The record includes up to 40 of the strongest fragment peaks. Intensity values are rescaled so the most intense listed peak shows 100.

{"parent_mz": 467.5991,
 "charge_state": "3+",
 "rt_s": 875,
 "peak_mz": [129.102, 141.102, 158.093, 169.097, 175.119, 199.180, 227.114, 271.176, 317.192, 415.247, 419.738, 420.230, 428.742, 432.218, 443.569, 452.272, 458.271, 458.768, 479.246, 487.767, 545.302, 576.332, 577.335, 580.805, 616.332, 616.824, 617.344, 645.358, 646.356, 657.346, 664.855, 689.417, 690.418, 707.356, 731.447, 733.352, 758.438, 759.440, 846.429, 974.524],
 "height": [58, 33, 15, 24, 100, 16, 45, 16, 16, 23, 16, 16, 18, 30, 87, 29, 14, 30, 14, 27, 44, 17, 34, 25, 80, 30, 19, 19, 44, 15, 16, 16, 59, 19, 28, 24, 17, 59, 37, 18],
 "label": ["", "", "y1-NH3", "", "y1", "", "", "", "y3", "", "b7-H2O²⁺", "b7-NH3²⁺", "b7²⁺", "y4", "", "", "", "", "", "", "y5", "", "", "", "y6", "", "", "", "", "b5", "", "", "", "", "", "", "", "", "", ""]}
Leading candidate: VTRWNKALDAAR (99%)
Formula: C61H101N21O17
Precursor error: +5.0 ppm
Explained intensity: 28%
Cleavages seen: 6 of 11
Organism: Akkermansia muciniphila
Neutral mass: 1399.775 Da
Residues the ladder does not order: V1-N5

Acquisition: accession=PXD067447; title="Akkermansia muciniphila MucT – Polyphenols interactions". Sample species: Akkermansia muciniphila ATCC BAA-835. Sample conditions: strain: MucT (ATCC BAA-835); material: cells; medium: basal medium; treatment: vehicle control; time: 21 h. Cleaved with trypsin. Note that the data were acquired on Orbitrap Exploris 480 with HCD fragmentation.